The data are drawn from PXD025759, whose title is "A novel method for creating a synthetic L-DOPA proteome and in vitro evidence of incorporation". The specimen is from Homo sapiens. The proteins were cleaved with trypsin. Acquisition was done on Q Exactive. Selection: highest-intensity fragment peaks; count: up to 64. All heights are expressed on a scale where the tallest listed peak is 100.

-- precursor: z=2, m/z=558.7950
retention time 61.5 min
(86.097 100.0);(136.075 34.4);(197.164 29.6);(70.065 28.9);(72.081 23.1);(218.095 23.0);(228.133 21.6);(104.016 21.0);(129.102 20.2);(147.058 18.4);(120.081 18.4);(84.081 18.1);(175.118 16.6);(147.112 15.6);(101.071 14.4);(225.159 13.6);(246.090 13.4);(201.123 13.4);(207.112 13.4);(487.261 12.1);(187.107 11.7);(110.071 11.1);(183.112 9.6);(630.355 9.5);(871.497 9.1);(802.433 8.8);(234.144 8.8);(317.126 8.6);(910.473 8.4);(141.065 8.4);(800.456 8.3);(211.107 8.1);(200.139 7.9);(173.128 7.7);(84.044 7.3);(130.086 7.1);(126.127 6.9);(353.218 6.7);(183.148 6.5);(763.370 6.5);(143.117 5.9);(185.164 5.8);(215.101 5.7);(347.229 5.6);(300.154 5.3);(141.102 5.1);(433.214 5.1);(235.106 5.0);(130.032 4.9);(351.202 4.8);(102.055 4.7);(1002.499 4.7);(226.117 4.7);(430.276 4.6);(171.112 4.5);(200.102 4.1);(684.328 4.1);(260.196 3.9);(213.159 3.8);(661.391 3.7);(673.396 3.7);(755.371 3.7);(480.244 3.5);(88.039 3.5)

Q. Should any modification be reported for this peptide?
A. Yes, the peptide bears propionamide on C1.

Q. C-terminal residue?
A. Arginine (R)

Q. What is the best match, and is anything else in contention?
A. C[+71.0371]AAGLAELAAR - secure, 99%

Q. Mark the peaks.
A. immonium L/I 86.097, a2+ 218.095, a1+ 147.058, y1+ 175.118, b2+ 246.090, y6+ 630.355, y9+ 871.497, b3+ 317.126, y8+ 800.456, immonium E-H2O 84.044, immonium E 102.055, y4+ 430.276, AAG internal 200.102
Probably mixed in: YAQAGFEGFK/2 at m/z 559.27, with y1+ 147.112, b2+ 235.106, y3+ 351.202, y4+ 480.244, y6+ 684.328, y7+ 755.371